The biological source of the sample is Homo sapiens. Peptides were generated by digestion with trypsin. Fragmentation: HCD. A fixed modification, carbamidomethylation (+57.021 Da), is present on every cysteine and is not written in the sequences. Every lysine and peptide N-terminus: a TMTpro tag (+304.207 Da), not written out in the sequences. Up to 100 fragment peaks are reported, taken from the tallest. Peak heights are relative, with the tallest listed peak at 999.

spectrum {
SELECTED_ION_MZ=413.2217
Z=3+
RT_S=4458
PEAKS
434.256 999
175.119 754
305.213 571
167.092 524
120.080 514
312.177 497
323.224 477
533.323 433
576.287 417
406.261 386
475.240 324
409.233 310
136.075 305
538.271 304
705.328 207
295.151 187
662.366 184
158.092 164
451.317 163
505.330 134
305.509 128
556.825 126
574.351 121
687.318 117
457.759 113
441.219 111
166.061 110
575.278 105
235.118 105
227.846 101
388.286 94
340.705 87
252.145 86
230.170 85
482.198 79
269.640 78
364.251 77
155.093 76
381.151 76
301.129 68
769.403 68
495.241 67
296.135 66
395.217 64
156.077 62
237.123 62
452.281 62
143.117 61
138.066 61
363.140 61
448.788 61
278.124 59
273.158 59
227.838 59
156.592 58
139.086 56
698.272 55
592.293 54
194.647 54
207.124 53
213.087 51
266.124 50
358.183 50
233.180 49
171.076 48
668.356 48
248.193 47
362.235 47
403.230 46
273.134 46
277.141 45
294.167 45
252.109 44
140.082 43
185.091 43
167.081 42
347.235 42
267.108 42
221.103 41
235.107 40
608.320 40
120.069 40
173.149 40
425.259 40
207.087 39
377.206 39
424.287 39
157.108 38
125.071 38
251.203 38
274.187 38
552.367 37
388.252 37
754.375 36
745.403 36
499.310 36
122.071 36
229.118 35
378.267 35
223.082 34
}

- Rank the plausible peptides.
  EVETYHR
Probability: 0.99

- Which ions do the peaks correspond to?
  136.08,immonium Y
156.59,y2 2+
157.11,y1-H2O
158.09,y1-NH3
175.12,y1
229.12,internal-VE
273.13,internal-YH-CO
294.17,y2-H2O
295.15,y2-NH3
301.13,internal-YH
305.21,whole tag
312.18,y2
406.26,a1
434.26,b1
475.24,y3
505.33,a2
533.32,b2
576.29,y4
662.37,b3
687.32,y5-H2O
705.33,y5
745.40,b4-H2O

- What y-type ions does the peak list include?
  y1, y2, y3, y4 and y5.